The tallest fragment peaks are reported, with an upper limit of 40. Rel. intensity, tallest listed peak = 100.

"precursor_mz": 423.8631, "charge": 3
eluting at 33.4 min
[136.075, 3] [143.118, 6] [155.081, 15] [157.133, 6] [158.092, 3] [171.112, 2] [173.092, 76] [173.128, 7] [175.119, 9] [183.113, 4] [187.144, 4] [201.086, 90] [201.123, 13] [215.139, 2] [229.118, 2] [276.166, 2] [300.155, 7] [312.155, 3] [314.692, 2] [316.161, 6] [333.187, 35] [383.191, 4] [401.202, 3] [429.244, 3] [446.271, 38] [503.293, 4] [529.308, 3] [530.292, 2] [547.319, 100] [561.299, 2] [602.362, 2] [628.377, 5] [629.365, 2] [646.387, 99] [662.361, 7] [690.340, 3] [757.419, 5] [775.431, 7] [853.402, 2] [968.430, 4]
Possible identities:
1. MGIDYEEERK | 90%
PTMs: none
Elemental formula: C53H84N14O20S
Error: -2.5 ppm
Bond coverage: 4 of 9
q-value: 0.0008
Neutral mass: 1268.567 Da
Marked peaks: 968.430 (y7); 136.075 (immonium Y); 690.340 (y5); 853.402 (y6); 561.299 (y4)
Likely also present: AEVTLGTR, 2+, precursor 423.74. Ions: 175.119 (y1); 201.086 (b2); 276.166 (y2); 300.155 (b3); 333.187 (y3); 401.202 (b4); 446.271 (y4); 547.319 (y5); 646.387 (y6); 775.431 (y7)

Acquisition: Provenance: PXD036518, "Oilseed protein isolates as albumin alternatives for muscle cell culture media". The peptides result from digestion with trypsin. Fragmentation: HCD; instrument: Orbitrap Exploris 480.